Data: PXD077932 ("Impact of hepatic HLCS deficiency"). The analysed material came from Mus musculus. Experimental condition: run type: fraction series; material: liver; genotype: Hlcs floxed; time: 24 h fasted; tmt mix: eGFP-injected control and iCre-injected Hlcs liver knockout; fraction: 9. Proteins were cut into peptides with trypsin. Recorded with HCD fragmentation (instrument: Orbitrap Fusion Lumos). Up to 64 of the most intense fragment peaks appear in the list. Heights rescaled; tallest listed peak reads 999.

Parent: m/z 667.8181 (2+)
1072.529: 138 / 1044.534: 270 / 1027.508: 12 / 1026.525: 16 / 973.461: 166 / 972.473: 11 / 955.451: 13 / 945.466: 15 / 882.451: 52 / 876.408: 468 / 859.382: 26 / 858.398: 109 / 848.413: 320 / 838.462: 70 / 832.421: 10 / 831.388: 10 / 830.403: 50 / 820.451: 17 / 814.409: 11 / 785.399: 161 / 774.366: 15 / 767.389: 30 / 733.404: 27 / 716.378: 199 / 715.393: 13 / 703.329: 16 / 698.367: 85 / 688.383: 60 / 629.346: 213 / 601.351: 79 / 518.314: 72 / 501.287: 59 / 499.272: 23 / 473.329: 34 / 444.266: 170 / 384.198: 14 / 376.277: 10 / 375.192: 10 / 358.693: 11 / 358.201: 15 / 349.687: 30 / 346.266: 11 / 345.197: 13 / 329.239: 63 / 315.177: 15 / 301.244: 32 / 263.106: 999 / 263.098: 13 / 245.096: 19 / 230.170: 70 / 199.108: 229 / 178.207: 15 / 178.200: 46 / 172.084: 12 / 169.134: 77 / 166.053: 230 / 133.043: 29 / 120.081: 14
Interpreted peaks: 166.05 is y1, 263.11 is y2, 329.24 is b1, 444.27 is b2, 501.29 is b3, 629.35 is b4, 716.38 is b5, 876.41 is b6, 973.46 is b7, 1072.53 is b8, 199.11 is y2-CH4SO, 245.10 is y2-H2O, 698.37 is b5-H2O, 858.40 is b6-H2O, 859.38 is b6-NH3, 955.45 is b7-H2O, 301.24 is a1, 601.35 is a4, 688.38 is a5, 848.41 is a6, 945.47 is a7, 1044.53 is a8, 133.04 is Imm-C(cam), 230.17 is whole tag
Peptide: (tmt)-VDGQSC(cam)PVPM(ox) [98%]
Modified residues: a TMT 6/10/11-plex tag on the N-terminus, carbamidomethylation on C6 and oxidation on M10; Molecular formula: C52[13C]4H92N13[15N]O19S2; Theoretical neutral mass: 1333.6209 Da; Mass error: +0.5 ppm; Explained intensity: 81%; Bonds covered: 9 of 9; Protein match: Antithrombin-III (Serpinc1, P32261); Residues: 275-284; Taxon: Mus musculus; Measured neutral mass: 1333.622 Da; Peptide ends: one end was not made by the enzyme